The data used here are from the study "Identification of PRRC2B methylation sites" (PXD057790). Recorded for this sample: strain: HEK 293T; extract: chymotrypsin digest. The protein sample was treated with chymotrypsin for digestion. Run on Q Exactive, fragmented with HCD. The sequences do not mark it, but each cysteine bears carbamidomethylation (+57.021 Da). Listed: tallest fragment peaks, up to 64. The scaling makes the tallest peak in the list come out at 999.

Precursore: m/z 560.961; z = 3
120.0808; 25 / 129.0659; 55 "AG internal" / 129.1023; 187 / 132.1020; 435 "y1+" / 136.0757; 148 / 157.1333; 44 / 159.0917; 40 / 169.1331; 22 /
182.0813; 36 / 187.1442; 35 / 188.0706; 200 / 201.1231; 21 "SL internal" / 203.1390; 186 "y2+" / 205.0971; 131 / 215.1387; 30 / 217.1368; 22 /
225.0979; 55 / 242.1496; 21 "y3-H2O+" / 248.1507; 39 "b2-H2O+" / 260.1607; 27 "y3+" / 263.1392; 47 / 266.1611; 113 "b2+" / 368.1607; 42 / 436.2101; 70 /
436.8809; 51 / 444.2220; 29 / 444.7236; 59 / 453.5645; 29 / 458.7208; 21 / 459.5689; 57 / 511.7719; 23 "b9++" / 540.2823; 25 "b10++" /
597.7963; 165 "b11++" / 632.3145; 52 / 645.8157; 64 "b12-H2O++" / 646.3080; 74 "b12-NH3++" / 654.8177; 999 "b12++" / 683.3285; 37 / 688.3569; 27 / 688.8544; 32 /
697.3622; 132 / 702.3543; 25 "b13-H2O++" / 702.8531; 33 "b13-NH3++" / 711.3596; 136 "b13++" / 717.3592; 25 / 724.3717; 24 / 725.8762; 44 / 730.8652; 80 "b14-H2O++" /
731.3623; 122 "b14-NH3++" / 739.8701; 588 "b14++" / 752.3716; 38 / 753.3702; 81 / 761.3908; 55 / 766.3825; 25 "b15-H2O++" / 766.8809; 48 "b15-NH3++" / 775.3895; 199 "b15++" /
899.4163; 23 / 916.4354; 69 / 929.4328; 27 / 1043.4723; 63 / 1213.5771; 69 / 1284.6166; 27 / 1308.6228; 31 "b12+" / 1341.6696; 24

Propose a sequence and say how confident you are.
HKSLERAEAGDNLGAL
Certainty: 0.98

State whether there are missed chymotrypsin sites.
Missed cleavages: 2; C-terminal to L4 and L13.

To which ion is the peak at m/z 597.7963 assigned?
The ion b11++ gives the peak at m/z 597.7963; it corresponds to the first 11 residues (HKSLERAEAGD), charge 2+.

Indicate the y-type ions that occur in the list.
y1, y2 and y3.

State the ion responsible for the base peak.
Peak at m/z 654.8177, assigned b12++: the first 12 residues (HKSLERAEAGDN), charge 2+.